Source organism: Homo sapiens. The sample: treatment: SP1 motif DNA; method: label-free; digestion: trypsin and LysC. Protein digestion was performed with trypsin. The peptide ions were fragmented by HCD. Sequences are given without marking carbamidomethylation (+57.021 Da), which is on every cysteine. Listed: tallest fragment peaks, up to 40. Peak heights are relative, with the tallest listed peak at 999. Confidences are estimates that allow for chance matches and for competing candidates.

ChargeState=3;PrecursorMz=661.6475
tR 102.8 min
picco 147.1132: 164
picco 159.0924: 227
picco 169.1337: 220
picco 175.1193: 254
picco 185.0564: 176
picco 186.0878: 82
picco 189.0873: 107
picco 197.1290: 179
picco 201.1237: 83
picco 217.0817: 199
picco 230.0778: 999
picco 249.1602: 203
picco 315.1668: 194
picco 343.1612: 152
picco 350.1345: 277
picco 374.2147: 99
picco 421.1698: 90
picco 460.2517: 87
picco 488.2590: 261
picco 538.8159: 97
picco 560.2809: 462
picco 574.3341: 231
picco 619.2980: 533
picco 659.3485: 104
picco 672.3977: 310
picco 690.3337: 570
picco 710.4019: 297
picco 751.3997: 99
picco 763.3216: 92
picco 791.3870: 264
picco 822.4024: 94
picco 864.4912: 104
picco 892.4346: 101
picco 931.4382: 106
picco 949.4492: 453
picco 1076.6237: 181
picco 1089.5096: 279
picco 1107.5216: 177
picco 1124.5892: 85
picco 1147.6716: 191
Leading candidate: NN[Deamidated]IADYALSAGTTAMNAQR (0.50); alternatively N[Deamidated]NIADYALSAGTTAMNAQR (0.45)
Positional isomers that this scan does not fully resolve.
Protein's organism: Homo sapiens
Precursor neutral mass: 1981.921 Da
Matched peaks, assuming the first:
mz,ion
175.1193,y1
186.0878,internal NA
201.1237,internal LS
230.0778,b2
315.1668,a3
343.1612,b3
350.1345,internal ADY
374.2147,y3
421.1698,internal ADYA
488.2590,y4
619.2980,y5
690.3337,y6
763.3216,b7
791.3870,y7
892.4346,y8
931.4382,y9-18
949.4492,y9
1089.5096,y11-18
1107.5216,y11